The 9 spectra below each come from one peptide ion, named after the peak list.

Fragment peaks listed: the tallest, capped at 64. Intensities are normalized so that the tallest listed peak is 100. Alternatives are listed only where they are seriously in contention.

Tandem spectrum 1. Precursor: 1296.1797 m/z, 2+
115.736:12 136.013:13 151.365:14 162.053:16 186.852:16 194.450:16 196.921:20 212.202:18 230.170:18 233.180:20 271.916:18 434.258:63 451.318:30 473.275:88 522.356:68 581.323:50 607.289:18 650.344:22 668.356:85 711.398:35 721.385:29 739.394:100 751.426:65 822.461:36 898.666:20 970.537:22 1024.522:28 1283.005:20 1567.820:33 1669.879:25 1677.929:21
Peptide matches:
1. [TMTpro]-EFSAPSTPTGTLEFAGGDAK[TMTpro] [probable, 90%]
Calculated monoisotopic mass: 2590.3412 Da | Neutral mass: 2590.345 Da
Marked peaks:
115.736 12 unassigned
136.013 13 unassigned
151.365 14 unassigned
162.053 16 unassigned
186.852 16 unassigned
194.450 16 unassigned
196.921 20 unassigned
212.202 18 unassigned
230.170 18 unassigned
233.180 20 unassigned
271.916 18 unassigned
434.258 63 b1+
451.318 30 y1+
473.275 88 unassigned
522.356 68 y2+
581.323 50 b2+
607.289 18 unassigned
650.344 22 b3-H2O+
668.356 85 b3+
711.398 35 a4+
721.385 29 b4-H2O+
739.394 100 b4+
751.426 65 y5+
822.461 36 y6+
898.666 20 unassigned
970.537 22 unassigned
1024.522 28 b7+
1283.005 20 unassigned
1567.820 33 y13+
1669.879 25 unassigned
1677.929 21 unassigned

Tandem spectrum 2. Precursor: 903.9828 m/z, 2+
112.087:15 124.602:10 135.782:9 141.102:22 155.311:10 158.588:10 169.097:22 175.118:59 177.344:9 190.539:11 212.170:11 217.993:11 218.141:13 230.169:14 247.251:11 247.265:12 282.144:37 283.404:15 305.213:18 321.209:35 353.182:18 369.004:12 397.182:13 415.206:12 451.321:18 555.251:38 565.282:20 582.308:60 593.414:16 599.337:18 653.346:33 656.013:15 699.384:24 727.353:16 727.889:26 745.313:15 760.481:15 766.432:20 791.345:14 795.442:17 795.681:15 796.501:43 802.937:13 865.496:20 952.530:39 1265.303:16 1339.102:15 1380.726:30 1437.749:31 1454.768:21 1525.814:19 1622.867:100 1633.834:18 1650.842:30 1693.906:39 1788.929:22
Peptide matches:
1. [Acetyl]-AAPAGGGGSAVSVLAPNGRR [probable, 90%]
Calculated monoisotopic mass: 1805.9496 Da | Neutral mass: 1805.951 Da
Marked peaks:
112.087 15 R-NH3 immonium
124.602 10 unassigned
135.782 9 unassigned
141.102 22 int(AP-CO)
155.311 10 unassigned
158.588 10 unassigned
169.097 22 int(AP)
175.118 59 y1+
177.344 9 unassigned
190.539 11 unassigned
212.170 11 unassigned
217.993 11 unassigned
218.141 13 unassigned
230.169 14 unassigned
247.251 11 unassigned
247.265 12 unassigned
282.144 37 b3+
283.404 15 unassigned
305.213 18 unassigned
321.209 35 unassigned
353.182 18 b4+
369.004 12 unassigned
397.182 13 int(PAGGGG)
415.206 12 unassigned
451.321 18 unassigned
555.251 38 unassigned
565.282 20 unassigned
582.308 60 y5-NH3+
593.414 16 unassigned
599.337 18 y5+
653.346 33 y6-NH3+
656.013 15 unassigned
699.384 24 y15++
727.353 16 unassigned
727.889 26 y16++
745.313 15 unassigned
760.481 15 unassigned
766.432 20 y7-NH3+
791.345 14 unassigned
795.442 17 unassigned
795.681 15 unassigned
796.501 43 unassigned
802.937 13 y18-H2O++
865.496 20 y8-NH3+
952.530 39 y9-NH3+
1265.303 16 unassigned
1339.102 15 unassigned
1380.726 30 y15-NH3+
1437.749 31 y16-NH3+
1454.768 21 y16+
1525.814 19 y17+
1622.867 100 y18+
1633.834 18 unassigned
1650.842 30 unassigned
1693.906 39 y19+
1788.929 22 unassigned

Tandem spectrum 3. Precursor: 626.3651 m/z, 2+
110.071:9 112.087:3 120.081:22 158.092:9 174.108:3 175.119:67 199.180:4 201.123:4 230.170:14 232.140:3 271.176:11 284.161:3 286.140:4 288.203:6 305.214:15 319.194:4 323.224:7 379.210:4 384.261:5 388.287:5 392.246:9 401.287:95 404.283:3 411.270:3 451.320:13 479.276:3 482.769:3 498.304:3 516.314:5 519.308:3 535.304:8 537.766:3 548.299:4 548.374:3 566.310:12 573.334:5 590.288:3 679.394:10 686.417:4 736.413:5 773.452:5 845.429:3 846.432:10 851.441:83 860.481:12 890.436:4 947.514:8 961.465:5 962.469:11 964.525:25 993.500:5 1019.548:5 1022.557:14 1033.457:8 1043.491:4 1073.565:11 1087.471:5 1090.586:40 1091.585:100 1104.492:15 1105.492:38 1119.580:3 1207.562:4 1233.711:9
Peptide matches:
1. [TMTpro]-SSSLGDLLR [secure, 99%]
Calculated monoisotopic mass: 1250.7155 Da | Neutral mass: 1250.716 Da
Marked peaks:
110.071 9 unassigned
112.087 3 R-NH3 immonium
120.081 22 unassigned
158.092 9 y1-NH3+
174.108 3 unassigned
175.119 67 y1+
199.180 4 unassigned
201.123 4 int(SL)
230.170 14 unassigned
232.140 3 unassigned
271.176 11 y2-NH3+
284.161 3 unassigned
286.140 4 int(LGD)
288.203 6 y2+
305.214 15 cleaved tag
319.194 4 unassigned
323.224 7 unassigned
379.210 4 unassigned
384.261 5 y3-NH3+
388.287 5 unassigned
392.246 9 b1+
401.287 95 y3+
404.283 3 unassigned
411.270 3 unassigned
451.320 13 unassigned
479.276 3 b2+
482.769 3 unassigned
498.304 3 y4-H2O+
516.314 5 y4+
519.308 3 unassigned
535.304 8 unassigned
537.766 3 unassigned
548.299 4 b3-H2O+
548.374 3 unassigned
566.310 12 b3+
573.334 5 y5+
590.288 3 unassigned
679.394 10 b4+
686.417 4 y6+
736.413 5 b5+
773.452 5 y7+
845.429 3 unassigned
846.432 10 unassigned
851.441 83 b6+
860.481 12 y8+
890.436 4 unassigned
947.514 8 unassigned
961.465 5 unassigned
962.469 11 unassigned
964.525 25 b7+
993.500 5 unassigned
1019.548 5 unassigned
1022.557 14 unassigned
1033.457 8 unassigned
1043.491 4 unassigned
1073.565 11 unassigned
1087.471 5 unassigned
1090.586 40 unassigned
1091.585 100 unassigned
1104.492 15 unassigned
1105.492 38 unassigned
1119.580 3 unassigned
1207.562 4 unassigned
1233.711 9 unassigned

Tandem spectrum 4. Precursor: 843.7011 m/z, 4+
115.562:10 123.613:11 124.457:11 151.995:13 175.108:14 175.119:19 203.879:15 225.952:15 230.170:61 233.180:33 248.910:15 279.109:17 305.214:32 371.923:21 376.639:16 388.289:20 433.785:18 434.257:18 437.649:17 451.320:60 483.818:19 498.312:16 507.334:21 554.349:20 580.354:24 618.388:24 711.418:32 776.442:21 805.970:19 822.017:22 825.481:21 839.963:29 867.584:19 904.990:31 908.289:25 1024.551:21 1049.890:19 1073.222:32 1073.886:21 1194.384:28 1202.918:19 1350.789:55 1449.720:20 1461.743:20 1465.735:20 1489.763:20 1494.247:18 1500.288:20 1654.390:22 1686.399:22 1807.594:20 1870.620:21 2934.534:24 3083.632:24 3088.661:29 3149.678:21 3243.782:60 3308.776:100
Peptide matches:
1. [TMTpro]-EK[TMTpro]QLQDAEQEM[Oxidation]EEM[Oxidation]K[TMTpro]EK[TMTpro] [secure, 99%]
Calculated monoisotopic mass: 3370.7742 Da | Neutral mass: 3370.775 Da
Marked peaks:
115.562 10 unassigned
123.613 11 unassigned
124.457 11 unassigned
151.995 13 unassigned
175.108 14 unassigned
175.119 19 unassigned
203.879 15 unassigned
225.952 15 unassigned
230.170 61 unassigned
233.180 33 unassigned
248.910 15 unassigned
279.109 17 unassigned
305.214 32 cleaved tag
371.923 21 unassigned
376.639 16 unassigned
388.289 20 unassigned
433.785 18 b2++
434.257 18 b1+
437.649 17 unassigned
451.320 60 y1+
483.818 19 unassigned
498.312 16 unassigned
507.334 21 unassigned
554.349 20 b4++
580.354 24 y2+
618.388 24 b5++
711.418 32 b7++
776.442 21 unassigned
805.970 19 unassigned
822.017 22 unassigned
825.481 21 unassigned
839.963 29 b9++
867.584 19 unassigned
904.990 31 unassigned
908.289 25 unassigned
1024.551 21 unassigned
1049.890 19 unassigned
1073.222 32 unassigned
1073.886 21 unassigned
1194.384 28 unassigned
1202.918 19 unassigned
1350.789 55 b6+
1449.720 20 unassigned
1461.743 20 unassigned
1465.735 20 unassigned
1489.763 20 unassigned
1494.247 18 unassigned
1500.288 20 unassigned
1654.390 22 unassigned
1686.399 22 precursor++
1807.594 20 unassigned
1870.620 21 unassigned
2934.534 24 unassigned
3083.632 24 unassigned
3088.661 29 unassigned
3149.678 21 unassigned
3243.782 60 unassigned
3308.776 100 unassigned

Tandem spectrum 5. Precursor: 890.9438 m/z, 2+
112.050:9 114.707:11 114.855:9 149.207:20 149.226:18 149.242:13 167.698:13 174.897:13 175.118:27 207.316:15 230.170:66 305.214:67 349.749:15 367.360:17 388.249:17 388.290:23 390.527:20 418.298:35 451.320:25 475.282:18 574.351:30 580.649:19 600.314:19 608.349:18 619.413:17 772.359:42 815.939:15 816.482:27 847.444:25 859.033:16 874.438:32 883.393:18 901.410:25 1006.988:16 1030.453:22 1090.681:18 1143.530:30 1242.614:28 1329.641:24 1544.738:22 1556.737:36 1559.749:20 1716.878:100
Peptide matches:
1. [+304.2071]-M[+15.9949]SVIEEGDC[+45.9877]K[+304.2071] [probable, 90%]
Neutral mass: 1779.873 Da
Marked peaks:
112.050 9 unassigned
114.707 11 unassigned
114.855 9 unassigned
149.207 20 unassigned
149.226 18 unassigned
149.242 13 unassigned
167.698 13 unassigned
174.897 13 unassigned
175.118 27 unassigned
207.316 15 unassigned
230.170 66 unassigned
305.214 67 cleaved tag
349.749 15 unassigned
367.360 17 unassigned
388.249 17 unassigned
388.290 23 unassigned
390.527 20 unassigned
418.298 35 unassigned
451.320 25 y1+
475.282 18 b2-CH4SO+
574.351 30 b3-CH4SO+
580.649 19 unassigned
600.314 19 y2+
608.349 18 unassigned
619.413 17 unassigned
772.359 42 y4+
815.939 15 unassigned
816.482 27 b5-CH4SO+
847.444 25 unassigned
859.033 16 unassigned
874.438 32 unassigned
883.393 18 y5-H2O+
901.410 25 y5+
1006.988 16 unassigned
1030.453 22 y6+
1090.681 18 unassigned
1143.530 30 y7+
1242.614 28 y8+
1329.641 24 y9+
1544.738 22 unassigned
1556.737 36 unassigned
1559.749 20 unassigned
1716.878 100 unassigned

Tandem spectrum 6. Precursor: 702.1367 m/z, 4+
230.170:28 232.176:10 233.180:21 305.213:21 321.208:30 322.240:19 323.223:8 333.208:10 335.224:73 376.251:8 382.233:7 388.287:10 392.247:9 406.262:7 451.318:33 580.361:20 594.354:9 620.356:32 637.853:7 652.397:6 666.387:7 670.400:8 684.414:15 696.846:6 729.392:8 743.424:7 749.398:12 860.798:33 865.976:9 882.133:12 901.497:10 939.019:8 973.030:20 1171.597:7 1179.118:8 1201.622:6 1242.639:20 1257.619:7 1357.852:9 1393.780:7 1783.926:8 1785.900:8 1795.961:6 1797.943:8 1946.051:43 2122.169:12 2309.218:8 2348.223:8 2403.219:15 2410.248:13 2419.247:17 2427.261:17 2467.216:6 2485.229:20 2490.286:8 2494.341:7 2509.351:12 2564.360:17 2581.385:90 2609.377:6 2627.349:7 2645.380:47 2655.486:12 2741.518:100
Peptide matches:
1. [TMTpro]-SLDEM[Oxidation]EK[TMTpro]QQREQVEK[TMTpro] [probable, 90%]
Calculated monoisotopic mass: 2804.5160 Da | Neutral mass: 2804.518 Da
Marked peaks:
230.170 28 unassigned
232.176 10 unassigned
233.180 21 unassigned
305.213 21 cleaved tag
321.208 30 unassigned
322.240 19 unassigned
323.223 8 unassigned
333.208 10 unassigned
335.224 73 unassigned
376.251 8 unassigned
382.233 7 unassigned
388.287 10 unassigned
392.247 9 b1+
406.262 7 unassigned
451.318 33 y1+
580.361 20 y2+
594.354 9 y9+++
620.356 32 b3+
637.853 7 unassigned
652.397 6 unassigned
666.387 7 unassigned
670.400 8 unassigned
684.414 15 unassigned
696.846 6 unassigned
729.392 8 b7++
743.424 7 unassigned
749.398 12 b4+
860.798 33 unassigned
865.976 9 unassigned
882.133 12 unassigned
901.497 10 unassigned
939.019 8 unassigned
973.030 20 unassigned
1171.597 7 unassigned
1179.118 8 unassigned
1201.622 6 unassigned
1242.639 20 unassigned
1257.619 7 unassigned
1357.852 9 unassigned
1393.780 7 b7-CH4SO+
1783.926 8 unassigned
1785.900 8 unassigned
1795.961 6 unassigned
1797.943 8 unassigned
1946.051 43 unassigned
2122.169 12 y12-CH4SO+
2309.218 8 unassigned
2348.223 8 unassigned
2403.219 15 unassigned
2410.248 13 unassigned
2419.247 17 unassigned
2427.261 17 unassigned
2467.216 6 unassigned
2485.229 20 unassigned
2490.286 8 unassigned
2494.341 7 unassigned
2509.351 12 unassigned
2564.360 17 unassigned
2581.385 90 unassigned
2609.377 6 unassigned
2627.349 7 unassigned
2645.380 47 unassigned
2655.486 12 unassigned
2741.518 100 unassigned

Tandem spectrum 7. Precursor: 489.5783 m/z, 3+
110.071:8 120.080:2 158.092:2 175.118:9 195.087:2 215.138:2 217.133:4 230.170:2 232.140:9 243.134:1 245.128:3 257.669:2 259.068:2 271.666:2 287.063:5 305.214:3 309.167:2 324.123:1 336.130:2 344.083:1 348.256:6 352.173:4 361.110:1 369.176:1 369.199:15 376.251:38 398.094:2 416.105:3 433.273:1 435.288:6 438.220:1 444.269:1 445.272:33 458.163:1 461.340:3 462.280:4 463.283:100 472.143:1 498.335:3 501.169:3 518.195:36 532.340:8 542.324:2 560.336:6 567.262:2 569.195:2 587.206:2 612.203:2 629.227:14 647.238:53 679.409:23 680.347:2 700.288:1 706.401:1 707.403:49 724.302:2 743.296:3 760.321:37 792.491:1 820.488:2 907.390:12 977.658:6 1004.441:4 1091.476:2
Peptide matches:
1. [+304.2071]-ASPFIEC[+45.9877]HGR [probable, 90%]
Neutral mass: 1465.713 Da
Marked peaks:
110.071 8 H immonium
120.080 2 F immonium
158.092 2 y1-NH3+
175.118 9 y1+
195.087 2 int(HG)
215.138 2 int(IE-CO)
217.133 4 int(PF-CO)
230.170 2 unassigned
232.140 9 y2+
243.134 1 int(IE)
245.128 3 int(PF)
257.669 2 unassigned
259.068 2 int(C[+45.9877]H-CO)
271.666 2 unassigned
287.063 5 int(C[+45.9877]H)
305.214 3 cleaved tag
309.167 2 unassigned
324.123 1 y5++
336.130 2 unassigned
344.083 1 int(C[+45.9877]HG)
348.256 6 a1+
352.173 4 y3-NH3+
361.110 1 unassigned
369.176 1 unassigned
369.199 15 y3+
376.251 38 b1+
398.094 2 int(EC[+45.9877]H-H2O)
416.105 3 int(EC[+45.9877]H)
433.273 1 unassigned
435.288 6 a2+
438.220 1 unassigned
444.269 1 unassigned
445.272 33 b2-H2O+
458.163 1 unassigned
461.340 3 unassigned
462.280 4 unassigned
463.283 100 b2+
472.143 1 unassigned
498.335 3 unassigned
501.169 3 y4-NH3+
518.195 36 y4+
532.340 8 a3+
542.324 2 b3-H2O+
560.336 6 b3+
567.262 2 unassigned
569.195 2 unassigned
587.206 2 unassigned
612.203 2 unassigned
629.227 14 y5-H2O+
647.238 53 y5+
679.409 23 a4+
680.347 2 unassigned
700.288 1 unassigned
706.401 1 unassigned
707.403 49 b4+
724.302 2 unassigned
743.296 3 y6-NH3+
760.321 37 y6+
792.491 1 a5+
820.488 2 b5+
907.390 12 y7+
977.658 6 unassigned
1004.441 4 y8+
1091.476 2 y9+

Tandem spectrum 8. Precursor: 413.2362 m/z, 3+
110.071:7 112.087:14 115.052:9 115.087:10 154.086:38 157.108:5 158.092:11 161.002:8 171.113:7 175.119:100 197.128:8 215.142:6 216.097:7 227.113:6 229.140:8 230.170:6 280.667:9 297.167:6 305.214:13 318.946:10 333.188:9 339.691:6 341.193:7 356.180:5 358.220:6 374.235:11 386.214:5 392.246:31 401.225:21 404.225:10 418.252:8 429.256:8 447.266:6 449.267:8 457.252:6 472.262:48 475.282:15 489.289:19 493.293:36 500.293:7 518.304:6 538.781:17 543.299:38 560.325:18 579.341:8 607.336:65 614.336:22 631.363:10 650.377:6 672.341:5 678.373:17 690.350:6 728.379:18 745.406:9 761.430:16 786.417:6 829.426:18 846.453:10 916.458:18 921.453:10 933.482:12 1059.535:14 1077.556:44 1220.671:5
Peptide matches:
1. [TMTpro]-STNAAASRR [secure, 99%]
Calculated monoisotopic mass: 1236.6859 Da | Neutral mass: 1236.687 Da
Marked peaks:
110.071 7 unassigned
112.087 14 R-NH3 immonium
115.052 9 unassigned
115.087 10 unassigned
154.086 38 unassigned
157.108 5 y1-H2O+
158.092 11 y1-NH3+
161.002 8 unassigned
171.113 7 unassigned
175.119 100 y1+
197.128 8 unassigned
215.142 6 unassigned
216.097 7 int(TN)
227.113 6 unassigned
229.140 8 unassigned
230.170 6 unassigned
280.667 9 y5++
297.167 6 unassigned
305.214 13 cleaved tag
318.946 10 unassigned
333.188 9 unassigned
339.691 6 unassigned
341.193 7 unassigned
356.180 5 unassigned
358.220 6 unassigned
374.235 11 unassigned
386.214 5 int(AASR)
392.246 31 b1+
401.225 21 y3-NH3+
404.225 10 unassigned
418.252 8 y3+
429.256 8 unassigned
447.266 6 unassigned
449.267 8 unassigned
457.252 6 unassigned
472.262 48 y4-NH3+
475.282 15 b2-H2O+
489.289 19 y4+
493.293 36 b2+
500.293 7 unassigned
518.304 6 unassigned
538.781 17 unassigned
543.299 38 y5-NH3+
560.325 18 y5+
579.341 8 a3+
607.336 65 b3+
614.336 22 y6-NH3+
631.363 10 y6+
650.377 6 a4+
672.341 5 unassigned
678.373 17 b4+
690.350 6 unassigned
728.379 18 y7-NH3+
745.406 9 y7+
761.430 16 unassigned
786.417 6 unassigned
829.426 18 y8-NH3+
846.453 10 y8+
916.458 18 unassigned
921.453 10 unassigned
933.482 12 unassigned
1059.535 14 unassigned
1077.556 44 unassigned
1220.671 5 unassigned

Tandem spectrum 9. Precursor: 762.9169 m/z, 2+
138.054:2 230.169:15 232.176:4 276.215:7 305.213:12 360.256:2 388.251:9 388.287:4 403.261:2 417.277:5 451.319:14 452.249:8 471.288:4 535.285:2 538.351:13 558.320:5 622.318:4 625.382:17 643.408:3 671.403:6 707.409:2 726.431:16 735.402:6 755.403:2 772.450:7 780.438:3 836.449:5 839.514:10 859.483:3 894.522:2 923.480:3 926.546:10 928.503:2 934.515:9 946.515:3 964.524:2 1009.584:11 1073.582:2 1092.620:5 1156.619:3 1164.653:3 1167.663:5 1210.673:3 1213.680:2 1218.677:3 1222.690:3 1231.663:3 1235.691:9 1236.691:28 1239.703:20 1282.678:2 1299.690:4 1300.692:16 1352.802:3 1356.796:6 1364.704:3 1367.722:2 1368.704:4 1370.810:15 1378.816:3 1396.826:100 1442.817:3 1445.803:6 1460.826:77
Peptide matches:
1. [TMTpro]-M[Oxidation]M[Oxidation]SLTSSK[TMTpro] [secure, 99%]
Calculated monoisotopic mass: 1523.8184 Da | Neutral mass: 1523.819 Da
Marked peaks:
138.054 2 unassigned
230.169 15 unassigned
232.176 4 unassigned
276.215 7 unassigned
305.213 12 cleaved tag
360.256 2 unassigned
388.251 9 unassigned
388.287 4 unassigned
403.261 2 unassigned
417.277 5 unassigned
451.319 14 y1+
452.249 8 b1+
471.288 4 unassigned
535.285 2 b2-CH4SO+
538.351 13 y2+
558.320 5 unassigned
622.318 4 b3-CH4SO+
625.382 17 y3+
643.408 3 unassigned
671.403 6 unassigned
707.409 2 unassigned
726.431 16 y4+
735.402 6 b4-CH4SO+
755.403 2 unassigned
772.450 7 unassigned
780.438 3 unassigned
836.449 5 b5-CH4SO+
839.514 10 y5+
859.483 3 unassigned
894.522 2 unassigned
923.480 3 b6-CH4SO+
926.546 10 y6+
928.503 2 unassigned
934.515 9 unassigned
946.515 3 unassigned
964.524 2 unassigned
1009.584 11 y7-CH4SO+
1073.582 2 y7+
1092.620 5 unassigned
1156.619 3 unassigned
1164.653 3 unassigned
1167.663 5 unassigned
1210.673 3 unassigned
1213.680 2 unassigned
1218.677 3 unassigned
1222.690 3 unassigned
1231.663 3 unassigned
1235.691 9 unassigned
1236.691 28 unassigned
1239.703 20 unassigned
1282.678 2 unassigned
1299.690 4 unassigned
1300.692 16 unassigned
1352.802 3 unassigned
1356.796 6 unassigned
1364.704 3 unassigned
1367.722 2 unassigned
1368.704 4 unassigned
1370.810 15 unassigned
1378.816 3 unassigned
1396.826 100 unassigned
1442.817 3 unassigned
1445.803 6 unassigned
1460.826 77 unassigned

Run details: Species sampled: Mus musculus. Protease: trypsin. Analysis was carried out on Orbitrap Fusion Lumos.